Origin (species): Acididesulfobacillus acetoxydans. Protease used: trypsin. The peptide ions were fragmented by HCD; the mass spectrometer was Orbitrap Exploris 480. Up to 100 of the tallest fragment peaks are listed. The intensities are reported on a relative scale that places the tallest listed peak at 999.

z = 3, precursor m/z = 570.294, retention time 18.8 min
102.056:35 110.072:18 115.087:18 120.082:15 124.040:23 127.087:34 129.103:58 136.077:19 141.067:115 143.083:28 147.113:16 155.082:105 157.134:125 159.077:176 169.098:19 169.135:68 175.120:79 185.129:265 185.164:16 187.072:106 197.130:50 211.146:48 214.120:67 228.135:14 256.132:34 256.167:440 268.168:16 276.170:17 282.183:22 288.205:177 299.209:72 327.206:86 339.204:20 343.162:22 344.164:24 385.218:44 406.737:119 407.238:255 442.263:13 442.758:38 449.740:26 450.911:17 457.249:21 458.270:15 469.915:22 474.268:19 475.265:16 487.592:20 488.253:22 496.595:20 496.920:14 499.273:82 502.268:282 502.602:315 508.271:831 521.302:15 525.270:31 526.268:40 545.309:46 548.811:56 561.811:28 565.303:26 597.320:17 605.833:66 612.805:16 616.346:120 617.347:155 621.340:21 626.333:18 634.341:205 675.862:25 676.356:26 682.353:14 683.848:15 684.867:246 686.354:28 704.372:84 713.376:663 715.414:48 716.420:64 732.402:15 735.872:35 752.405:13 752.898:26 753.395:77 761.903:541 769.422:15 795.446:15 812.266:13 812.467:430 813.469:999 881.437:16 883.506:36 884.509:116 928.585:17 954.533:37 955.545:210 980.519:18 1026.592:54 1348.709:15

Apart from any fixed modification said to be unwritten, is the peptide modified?
Nope.

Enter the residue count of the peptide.
Its length is 16 residues.

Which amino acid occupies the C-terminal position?
That is arginine (R).

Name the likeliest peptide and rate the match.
{"GEPGTGNVVEAVRHMR": "99%"}

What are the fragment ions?
175.12 y1
769.42 y6
385.22 y6^2
449.74 y7^2
499.27 y8^2
548.81 y9^2
605.83 y10^2
634.34 y11^2
684.87 y12^2
713.38 y13^2
761.90 y14^2
508.27 y14^3
187.07 b2
752.41 y6-17
881.44 y7-17
980.52 y8-17
597.32 y10-17^2
675.86 y12-18^2
676.36 y12-17^2
704.37 y13-18^2
752.90 y14-18^2
753.40 y14-17^2
159.08 a2
256.13 a3
526.27 PGTGNV internal
102.06 Imm-E
110.07 Imm-H
Probably co-isolated: LAAAPVAAADLR [z=2] - b2 185.13, b3 256.17, y2 288.21, b4 327.21, y4 474.27, y5 545.31, y6 616.35, y7 715.41, y8 812.47, y9 883.51